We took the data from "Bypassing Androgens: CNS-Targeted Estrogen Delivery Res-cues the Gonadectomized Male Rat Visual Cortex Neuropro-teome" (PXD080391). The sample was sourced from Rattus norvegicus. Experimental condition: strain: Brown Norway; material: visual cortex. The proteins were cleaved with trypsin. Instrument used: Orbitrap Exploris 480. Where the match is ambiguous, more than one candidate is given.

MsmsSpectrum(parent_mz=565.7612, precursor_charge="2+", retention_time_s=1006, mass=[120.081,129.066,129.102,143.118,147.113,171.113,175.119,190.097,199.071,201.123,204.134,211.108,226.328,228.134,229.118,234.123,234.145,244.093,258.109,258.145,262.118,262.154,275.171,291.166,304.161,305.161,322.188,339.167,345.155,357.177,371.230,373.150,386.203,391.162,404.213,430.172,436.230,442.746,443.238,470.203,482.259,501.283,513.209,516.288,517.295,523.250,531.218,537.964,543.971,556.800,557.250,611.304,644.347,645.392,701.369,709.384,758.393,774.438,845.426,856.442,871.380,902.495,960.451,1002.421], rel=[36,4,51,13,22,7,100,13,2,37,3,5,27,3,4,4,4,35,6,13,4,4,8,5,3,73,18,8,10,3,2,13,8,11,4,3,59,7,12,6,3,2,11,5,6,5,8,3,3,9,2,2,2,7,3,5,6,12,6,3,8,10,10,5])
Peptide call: KMSTSYEER (fairly confident)
Modified residues: none | Formula: C46H75N13O18S | Theoretical neutral mass: 1129.5074 Da | Intensity explained: 15% | Protein's organism: Rattus norvegicus | Order not shown by the fragments: S3-E7
Marked peaks: 175.12 = y1 | 304.16 = y2 | 557.25 = precursor-17^2+ | 871.38 = y7 | 1002.42 = y8